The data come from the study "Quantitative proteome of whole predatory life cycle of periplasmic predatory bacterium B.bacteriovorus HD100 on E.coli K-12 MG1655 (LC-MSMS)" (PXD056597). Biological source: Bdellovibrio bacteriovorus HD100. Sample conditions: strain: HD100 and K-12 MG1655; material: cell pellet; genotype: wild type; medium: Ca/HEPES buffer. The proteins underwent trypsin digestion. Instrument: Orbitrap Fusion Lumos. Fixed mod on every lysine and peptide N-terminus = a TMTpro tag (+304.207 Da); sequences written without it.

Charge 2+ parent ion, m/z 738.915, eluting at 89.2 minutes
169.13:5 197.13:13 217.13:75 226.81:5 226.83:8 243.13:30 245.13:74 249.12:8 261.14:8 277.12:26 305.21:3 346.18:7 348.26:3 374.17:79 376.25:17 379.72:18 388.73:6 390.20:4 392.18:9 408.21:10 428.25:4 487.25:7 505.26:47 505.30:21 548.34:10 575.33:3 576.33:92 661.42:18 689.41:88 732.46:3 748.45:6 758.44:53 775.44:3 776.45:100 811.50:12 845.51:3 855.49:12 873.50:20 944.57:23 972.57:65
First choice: AEAISPVPFEI [99%]
Chemical formula: C63[13C]7H110N12[15N]2O20
Bonds covered: 9 of 10
From protein: Small ribosomal subunit protein bS18 (rpsR, Q6MPB8)
Residues: 79-89
Order not shown by the fragments: E10-I11
Fragment annotation:
169.13 5 internal PV-CO
197.13 13 internal PV
217.13 75 internal PF-CO
226.81 5 unassigned
226.83 8 unassigned
243.13 30 y2-H2O+
245.13 74 internal PF
249.12 8 internal FE-CO
261.14 8 y2+
277.12 26 internal FE
305.21 3 whole tag
346.18 7 unassigned
348.26 3 a1+
374.17 79 internal PFE
376.25 17 b1+
379.72 18 unassigned
388.73 6 unassigned
390.20 4 y3-H2O+
392.18 9 unassigned
408.21 10 y3+
428.25 4 unassigned
487.25 7 y4-H2O+
505.26 47 y4+
505.30 21 b2+
548.34 10 a3+
575.33 3 unassigned
576.33 92 b3+
661.42 18 a4+
689.41 88 b4+
732.46 3 unassigned
748.45 6 a5+
758.44 53 b5-H2O+
775.44 3 unassigned
776.45 100 b5+
811.50 12 unassigned
845.51 3 a6+
855.49 12 b6-H2O+
873.50 20 b6+
944.57 23 a7+
972.57 65 b7+